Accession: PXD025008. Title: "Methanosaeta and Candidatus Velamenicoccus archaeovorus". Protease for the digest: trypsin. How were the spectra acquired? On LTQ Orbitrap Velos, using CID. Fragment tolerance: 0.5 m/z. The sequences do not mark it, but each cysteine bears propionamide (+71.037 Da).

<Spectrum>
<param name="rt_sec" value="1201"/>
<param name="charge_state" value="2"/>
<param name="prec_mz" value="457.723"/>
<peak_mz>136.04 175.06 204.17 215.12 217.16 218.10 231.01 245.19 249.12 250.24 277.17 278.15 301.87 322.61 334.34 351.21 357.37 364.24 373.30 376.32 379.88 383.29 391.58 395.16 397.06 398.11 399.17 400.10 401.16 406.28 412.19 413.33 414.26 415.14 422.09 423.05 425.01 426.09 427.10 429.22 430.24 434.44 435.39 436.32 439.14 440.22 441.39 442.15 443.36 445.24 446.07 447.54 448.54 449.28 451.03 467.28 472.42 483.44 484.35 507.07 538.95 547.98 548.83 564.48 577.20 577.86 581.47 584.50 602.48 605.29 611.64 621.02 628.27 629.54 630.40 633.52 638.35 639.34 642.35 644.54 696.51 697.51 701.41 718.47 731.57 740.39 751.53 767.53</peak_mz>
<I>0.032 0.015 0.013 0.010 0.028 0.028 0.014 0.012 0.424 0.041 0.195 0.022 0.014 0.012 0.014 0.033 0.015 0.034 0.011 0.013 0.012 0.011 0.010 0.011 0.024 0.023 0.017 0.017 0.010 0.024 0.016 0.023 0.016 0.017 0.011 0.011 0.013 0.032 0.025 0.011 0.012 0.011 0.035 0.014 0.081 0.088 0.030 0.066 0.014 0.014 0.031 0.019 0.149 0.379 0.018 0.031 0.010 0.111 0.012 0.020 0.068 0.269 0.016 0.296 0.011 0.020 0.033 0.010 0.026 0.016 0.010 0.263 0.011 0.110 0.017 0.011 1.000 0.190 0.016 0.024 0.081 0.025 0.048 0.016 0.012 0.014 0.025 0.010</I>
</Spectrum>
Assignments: 249.12 (a2), 277.17 (b2), 448.54 (p-H2O^2+), 467.28 (y3), 638.35 (y5), 639.34 (y5 isotope), 751.53 (y6)
Sequence: YIGNYER
Conf.: 0.95
Cleavages seen: 3 of 6; Residues the ladder does not order: G3-N4, Y5-R7